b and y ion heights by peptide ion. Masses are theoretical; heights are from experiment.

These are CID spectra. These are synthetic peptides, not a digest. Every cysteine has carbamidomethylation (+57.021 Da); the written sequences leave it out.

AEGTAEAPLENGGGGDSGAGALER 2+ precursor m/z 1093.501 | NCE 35
304.1616 (1) (y2+);
359.1561 (2) (b4+);
417.2456 (10) (y3+);
430.1932 (9) (b5+);
488.2827 (13) (y4+);
545.3042 (16) (y5+);
552.2574 (2) (y13++);
559.2358 (4) (b6+);
609.2789 (1) (y14++);
616.3413 (7) (y6+);
630.2729 (16) (b7+);
673.3628 (10) (y7+);
727.3257 (2) (b8+);
760.3948 (49) (y8+);
814.3871 (21) (y18++);
840.4098 (8) (b9+);
875.4218 (7) (y9+);
878.9084 (7) (y19++);
914.4270 (7) (y20++);
932.4432 (12) (y10+);
969.4524 (28) (b10+);
989.4647 (10) (y11+);
993.4616 (9) (y22++);
1046.4861 (22) (y12+);
1083.4952 (2) (b11+);
1103.5076 (37) (y13+);
1140.5167 (7) (b12+);
1197.5382 (3) (b13+);
1217.5505 (38) (y14+);
1254.5597 (3) (b14+);
1311.5812 (4) (b15+);
1346.5931 (13) (y15+);
1426.6080 (11) (b16+);
1459.6771 (2) (y16+);
1513.6401 (4) (b17+);
1556.7300 (100) (y17+);
1570.6616 (1) (b18+);
1627.7671 (26) (y18+);
1641.6987 (8) (b19+);
1698.7202 (3) (b20+);
1756.8097 (7) (y19+);
1769.7573 (3) (b21+);
1827.8468 (2) (y20+);
1882.8413 (2) (b22+)

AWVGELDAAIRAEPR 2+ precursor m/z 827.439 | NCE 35
258.1237 (4) (b2+);
272.1717 (40) (y2+);
357.1921 (2) (b3+);
401.2143 (2) (y3+);
406.7405 (1) (y7++);
414.2136 (1) (b4+);
442.2591 (32) (y8++);
472.2514 (5) (y4+);
499.7725 (2) (y9++);
543.2562 (2) (b5+);
556.3146 (9) (y10++);
620.8359 (1) (y11++);
627.3355 (1) (b12++);
628.3525 (2) (y5+);
649.3466 (3) (y12++);
656.3402 (2) (b6+);
691.8568 (1) (b13++);
698.8808 (5) (y13++);
740.3832 (1) (b14++);
741.4366 (2) (y6+);
771.3672 (8) (b7+);
791.9205 (4) (y14++);
812.4737 (3) (y7+);
842.4043 (1) (b8+);
883.5108 (36) (y8+);
913.4414 (2) (b9+);
998.5378 (3) (y9+);
1026.5255 (2) (b10+);
1111.6218 (1) (y10+);
1182.6266 (6) (b11+);
1240.6644 (1) (y11+);
1253.6637 (4) (b12+);
1297.6859 (2) (y12+);
1382.7063 (100) (b13+);
1396.7543 (1) (y13+);
1479.7590 (2) (b14+)

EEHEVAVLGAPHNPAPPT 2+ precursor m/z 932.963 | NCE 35
314.1711 (39) (y3+);
385.2082 (2) (y4+);
396.1514 (4) (b3+);
451.2299 (1) (y9++);
482.2609 (6) (y5+);
518.2589 (2) (b10++);
525.1940 (6) (b4+);
536.2827 (3) (y11++);
596.3038 (12) (y6+);
621.3355 (2) (y13++);
624.2624 (12) (b5+);
635.3148 (3) (b12++);
692.3362 (11) (b13++);
695.2995 (24) (b6+);
733.3628 (3) (y7+);
735.3910 (1) (y15++);
740.8626 (3) (b14++);
776.3812 (29) (b15++);
794.3679 (43) (b7+);
824.9075 (25) (b16++);
830.4155 (64) (y8+);
868.4418 (19) (y17++);
873.4339 (93) (b17++);
901.4526 (100) (y9+);
907.4520 (44) (b8+);
958.4741 (42) (y10+);
964.4734 (18) (b9+);
1035.5105 (41) (b10+);
1071.5582 (46) (y11+);
1132.5634 (1) (b11+);
1170.6266 (16) (y12+);
1241.6637 (20) (y13+);
1269.6222 (2) (b12+);
1340.7321 (7) (y14+);
1383.6652 (8) (b13+);
1469.7747 (2) (y15+);
1551.7550 (83) (b15+);
1606.8336 (1) (y16+);
1648.8077 (2) (b16+)

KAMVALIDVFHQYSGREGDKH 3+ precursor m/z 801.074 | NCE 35
228.6137 (1) (y4++);
251.1463 (2) (b5++);
284.1717 (19) (y2+);
293.1350 (2) (y5++);
331.1798 (9) (b3+);
364.2304 (2) (b7++);
371.1855 (4) (y6++);
399.1987 (5) (y3+);
430.2483 (28) (b4+);
443.2123 (5) (y8++);
456.2201 (9) (y4+);
471.2781 (3) (b9++);
501.2854 (22) (b5+);
544.8123 (3) (b10++);
585.2627 (11) (y5+);
588.7733 (9) (y10++);
613.3417 (24) (b11++);
614.3694 (38) (b6+);
657.3027 (25) (y11++);
677.3710 (34) (b12++);
727.4535 (42) (b7+);
730.8369 (23) (y12++);
741.3638 (17) (y6+);
798.3853 (1) (y7+);
842.4804 (42) (b8+);
885.4173 (34) (y8+);
894.4266 (100) (y15++);
941.5488 (14) (b9+);
973.5013 (23) (b17++);
1002.0120 (9) (b18++);
1048.4806 (32) (y9+);
1088.6173 (50) (b10+);
1176.5392 (17) (y10+);
1225.6761 (11) (b11+);
1313.5981 (6) (y11+);
1353.7347 (2) (b12+);
1460.6665 (3) (y12+);
1516.7981 (1) (b13+);
1559.7350 (1) (y13+);
1603.8301 (1) (b14+);
1674.7620 (1) (y14+);
1787.8459 (1) (y15+);
1816.9526 (1) (b16+)

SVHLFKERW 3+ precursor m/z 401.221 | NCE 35
181.1028 (1) (y2++);
187.1077 (5) (b2+);
205.0972 (1) (y1+);
219.1290 (1) (b4++);
245.6241 (1) (y3++);
292.6632 (1) (b5++);
309.6715 (2) (y4++);
324.1666 (4) (b3+);
356.7107 (1) (b6++);
361.1983 (2) (y2+);
421.2320 (1) (b7++);
437.2507 (2) (b4+);
439.7478 (9) (y6++);
490.2408 (8) (y3+);
499.2825 (3) (b8++);
508.2773 (100) (y7++);
557.8115 (5) (y8++);
584.3191 (2) (b5+);
618.3358 (2) (y4+);
712.4141 (1) (b6+);
765.4042 (4) (y5+);
841.4567 (1) (b7+);
878.4883 (1) (y6+)

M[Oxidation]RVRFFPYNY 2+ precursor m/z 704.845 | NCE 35
296.1241 (12) (y2+);
304.1438 (3) (b2+);
353.6945 (1) (b5++);
403.2122 (1) (b3+);
427.2287 (6) (b6++);
459.1874 (4) (y3+);
475.7551 (5) (b7++);
503.7427 (2) (y7++);
553.2769 (1) (y8++);
556.2402 (55) (y4+);
557.2867 (15) (b8++);
559.3133 (9) (b4+);
614.3082 (100) (b9++);
631.3275 (8) (y9++);
850.3770 (3) (y6+);
853.4501 (11) (b6+);
1006.4781 (4) (y7+);
1105.5465 (22) (y8+);
1113.5663 (2) (b8+);
1227.6091 (1) (b9+)

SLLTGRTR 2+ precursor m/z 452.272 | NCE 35
175.1190 (35) (y1+);
201.1234 (70) (b2+);
245.1482 (17) (y4++);
276.1666 (22) (y2+);
295.6721 (32) (y5++);
314.2074 (27) (b3+);
352.2141 (100) (y6++);
365.2163 (2) (b7++);
408.7561 (67) (y7++);
415.2551 (25) (b4+);
432.2677 (7) (y3+);
472.2766 (40) (b5+);
489.2892 (31) (y4+);
590.3369 (82) (y5+);
628.3777 (22) (b6+);
703.4210 (42) (y6+);
729.4254 (36) (b7+)

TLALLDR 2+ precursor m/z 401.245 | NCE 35
175.1190 (5) (y1+);
215.1390 (39) (b2+);
286.1761 (15) (b3+);
290.1459 (4) (y2+);
294.1792 (1) (y5++);
350.7213 (1) (y6++);
512.3442 (2) (b5+);
516.3140 (16) (y4+);
587.3511 (100) (y5+);
627.3712 (1) (b6+);
700.4352 (1) (y6+)

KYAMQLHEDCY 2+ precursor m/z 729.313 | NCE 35
292.1656 (3) (b2+);
342.1118 (20) (y2+);
362.1238 (1) (y5++);
363.2027 (3) (b3+);
368.1965 (1) (b6++);
436.7260 (1) (b7++);
457.1388 (7) (y3+);
494.2432 (9) (b4+);
501.2473 (6) (b8++);
558.7607 (14) (b9++);
586.1813 (7) (y4+);
622.3018 (13) (b5+);
638.7761 (100) (b10++);
665.2656 (3) (y10++);
723.2403 (28) (y5+);
735.3858 (7) (b6+);
836.3243 (29) (y6+);
872.4447 (41) (b7+);
964.3829 (13) (y7+);
1001.4873 (30) (b8+);
1095.4233 (16) (y8+);
1116.5143 (42) (b9+);
1166.4604 (29) (y9+);
1276.5449 (1) (b10+);
1329.5238 (32) (y10+)

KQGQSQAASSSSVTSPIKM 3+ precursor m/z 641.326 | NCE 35
196.1223 (1) (y3++);
257.1608 (2) (b2+);
265.1401 (2) (b5++);
278.1533 (11) (y2+);
288.1647 (1) (y5++);
314.1823 (2) (b3+);
329.1694 (2) (b6++);
388.2227 (1) (y7++);
391.2374 (3) (y3+);
400.2065 (5) (b8++);
442.2408 (8) (b4+);
443.7225 (4) (b9++);
475.2548 (6) (y9++);
487.2385 (6) (b10++);
488.2901 (20) (y4+);
518.7708 (8) (y10++);
529.2729 (5) (b5+);
530.7545 (12) (b11++);
562.2868 (7) (y11++);
574.2706 (21) (b12++);
575.3221 (38) (y5+);
657.3315 (8) (b6+);
674.3286 (16) (b14++);
676.3698 (20) (y6+);
697.3532 (2) (y14++);
717.8446 (25) (b15++);
728.3686 (9) (b7+);
766.3710 (6) (b16++);
775.4382 (11) (y7+);
799.4057 (11) (b8+);
804.8985 (18) (y16++);
822.9130 (100) (b17++);
833.4092 (5) (y17++);
862.4703 (12) (y8+);
886.4377 (7) (b9+);
886.9605 (79) (b18++);
897.4385 (18) (y18++);
949.5023 (3) (y9+);
973.4697 (2) (b10+);
1036.5343 (5) (y10+);
1060.5018 (2) (b11+);
1123.5664 (3) (y11+);
1147.5338 (1) (b12+);
1194.6035 (1) (y12+);
1246.6022 (2) (b13+);
1265.6406 (1) (y13+);
1434.6819 (1) (b15+);
1644.8187 (1) (b17+)